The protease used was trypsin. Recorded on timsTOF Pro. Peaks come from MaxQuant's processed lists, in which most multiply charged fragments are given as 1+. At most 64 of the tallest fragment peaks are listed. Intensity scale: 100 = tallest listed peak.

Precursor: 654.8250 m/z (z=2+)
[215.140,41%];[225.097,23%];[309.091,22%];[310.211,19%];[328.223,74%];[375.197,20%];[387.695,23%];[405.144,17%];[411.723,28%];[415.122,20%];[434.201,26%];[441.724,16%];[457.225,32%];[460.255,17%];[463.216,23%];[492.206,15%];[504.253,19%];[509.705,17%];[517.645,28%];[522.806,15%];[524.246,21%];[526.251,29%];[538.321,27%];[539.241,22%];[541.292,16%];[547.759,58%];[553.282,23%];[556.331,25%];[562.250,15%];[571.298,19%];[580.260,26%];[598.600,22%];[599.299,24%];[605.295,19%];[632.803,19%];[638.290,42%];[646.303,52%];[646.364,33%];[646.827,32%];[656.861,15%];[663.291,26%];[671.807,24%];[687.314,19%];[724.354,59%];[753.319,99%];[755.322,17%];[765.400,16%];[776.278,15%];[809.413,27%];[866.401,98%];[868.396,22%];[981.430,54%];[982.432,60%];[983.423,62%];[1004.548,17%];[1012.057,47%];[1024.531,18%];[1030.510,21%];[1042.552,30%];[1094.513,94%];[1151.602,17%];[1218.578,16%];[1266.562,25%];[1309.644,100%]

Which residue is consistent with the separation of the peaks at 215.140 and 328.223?
The gap amounts to 113.083; the matching residue is leucine or isoleucine (L/I) at residue mass 113.084.

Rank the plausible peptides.
TLLDIDNTRM(ox)T
Reliability: very high, 99%

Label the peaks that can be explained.
b2 215.140, b3-H2O 310.211, b3 328.223, internal LDID 457.225, y4 524.246, b5-H2O 538.321, y9-NH3^2 539.241, y9^2 547.759, b5 556.331, y5 638.290, y6 753.319, y7 866.401, y8 981.430, y8 isotope 982.432, y9-CH4SO 1030.510, b9 1042.552, y9 1094.513

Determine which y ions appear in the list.
y4, y5, y6, y7, y8 and y9.